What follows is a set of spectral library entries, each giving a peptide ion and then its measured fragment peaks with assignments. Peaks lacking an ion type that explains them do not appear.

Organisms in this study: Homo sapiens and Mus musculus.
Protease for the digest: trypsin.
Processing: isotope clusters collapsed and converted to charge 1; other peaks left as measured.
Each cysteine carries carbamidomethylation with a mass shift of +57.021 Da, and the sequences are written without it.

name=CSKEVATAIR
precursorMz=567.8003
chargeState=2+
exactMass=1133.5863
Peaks
133.043	1 <a1>
175.119	4 <y1>
220.074	2 <a2>
248.069	3 <b2>
376.166	1 <b3>
460.286	2 <y4>
487.191	2 <b4-H2O>
505.206	3 <b4>
531.324	6 <y5>
604.276	1 <b5>
630.392	8 <y6>
759.433	12 <y7>
887.528	11 <y8>
974.559	4 <y9>
1134.589	100 <precursor>
END
Reliability: 99%